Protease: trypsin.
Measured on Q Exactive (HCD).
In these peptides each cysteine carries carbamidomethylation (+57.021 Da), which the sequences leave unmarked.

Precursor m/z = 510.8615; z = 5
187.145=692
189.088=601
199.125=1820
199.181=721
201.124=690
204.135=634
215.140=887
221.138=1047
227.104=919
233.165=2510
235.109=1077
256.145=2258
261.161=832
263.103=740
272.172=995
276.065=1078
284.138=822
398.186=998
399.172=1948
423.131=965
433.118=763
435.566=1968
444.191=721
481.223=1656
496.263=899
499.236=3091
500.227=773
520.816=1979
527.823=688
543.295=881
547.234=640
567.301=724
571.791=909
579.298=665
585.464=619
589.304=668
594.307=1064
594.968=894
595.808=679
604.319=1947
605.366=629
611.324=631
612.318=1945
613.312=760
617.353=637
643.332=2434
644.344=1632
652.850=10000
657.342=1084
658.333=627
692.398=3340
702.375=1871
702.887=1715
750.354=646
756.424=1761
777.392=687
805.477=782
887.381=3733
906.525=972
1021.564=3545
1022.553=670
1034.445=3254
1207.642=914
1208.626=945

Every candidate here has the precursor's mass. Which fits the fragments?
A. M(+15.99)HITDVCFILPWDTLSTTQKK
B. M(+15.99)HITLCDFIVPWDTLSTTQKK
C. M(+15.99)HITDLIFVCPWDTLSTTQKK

It's B: M(+15.99)HITLCDFIVPWDTLSTTQKK.

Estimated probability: 99%
Peak assignments:
187.145: IT-CO internal
189.088: ST internal
201.124: LS internal
215.140: IT internal
233.165: FI-CO internal
235.109: DF-CO internal
256.145: PW-CO internal
261.161: FI internal
263.103: DF internal
276.065: CD internal
284.138: PW internal
398.186: b(3)
423.131: CDF internal
435.566: y(11)(3+)
444.191: b(7)(2+)
481.223: b(4)-H2O
499.236: b(4)
594.307: b(5)-H2O
595.808: y(10)-NH3(2+)
604.319: y(10)(2+)
605.366: y(5)
612.318: b(5)
644.344: y(11)-NH3(2+)
652.850: y(11)(2+)
692.398: y(6)
702.375: y(12)(2+)
805.477: y(7)
887.381: b(7)
906.525: y(8)
1021.564: y(9)
1034.445: b(8)
1207.642: y(10)